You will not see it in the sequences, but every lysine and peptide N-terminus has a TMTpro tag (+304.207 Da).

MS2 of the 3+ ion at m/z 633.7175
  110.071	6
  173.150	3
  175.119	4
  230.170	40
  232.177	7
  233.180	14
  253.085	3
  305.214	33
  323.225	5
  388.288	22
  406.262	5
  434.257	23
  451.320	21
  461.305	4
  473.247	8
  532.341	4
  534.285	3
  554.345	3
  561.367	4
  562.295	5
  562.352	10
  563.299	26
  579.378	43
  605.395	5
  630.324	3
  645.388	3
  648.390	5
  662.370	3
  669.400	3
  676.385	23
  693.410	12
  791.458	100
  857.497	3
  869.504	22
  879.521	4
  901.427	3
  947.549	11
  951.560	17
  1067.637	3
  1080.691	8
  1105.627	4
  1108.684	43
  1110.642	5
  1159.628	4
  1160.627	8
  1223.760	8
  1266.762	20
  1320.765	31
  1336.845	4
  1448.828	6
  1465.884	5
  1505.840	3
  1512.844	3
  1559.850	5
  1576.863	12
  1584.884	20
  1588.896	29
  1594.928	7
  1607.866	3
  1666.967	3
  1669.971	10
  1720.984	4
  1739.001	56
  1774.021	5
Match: EELKPDQK
How sure: confident, 99%
Precursor mass error: +0.6 ppm
Backbone bonds with an ion: 6 of 7
Protein: Signal recognition particle subunit SRP68 (Srp68, Q8BMA6)
Taxon: Mus musculus
Order not fixed by the main ion series: P5-D6
Peak assignments:
305.214	cleaved tag
406.262	a1
434.257	b1
451.320	y1
561.367	y2-H2O
562.352	y2-NH3
563.299	b2
579.378	y2
645.388	int KPD
648.390	a3
676.385	b3
791.458	y4
1080.691	a4
1108.684	b4
1223.760	y5
1320.765	b6
1336.845	y6
1448.828	b7
1465.884	y7

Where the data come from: Taxonomy: Mus musculus. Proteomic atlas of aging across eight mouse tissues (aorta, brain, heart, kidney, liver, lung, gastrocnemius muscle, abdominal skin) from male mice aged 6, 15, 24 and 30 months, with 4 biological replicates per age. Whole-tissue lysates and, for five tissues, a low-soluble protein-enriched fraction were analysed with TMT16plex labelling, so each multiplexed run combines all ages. Conditions of this sample: strain: C57BL/6J; genotype: wild type; mixed in run: ages 6, 15, 24 and 30 months. For digestion, trypsin was used. Tandem mass spectra were obtained on Orbitrap Fusion Lumos.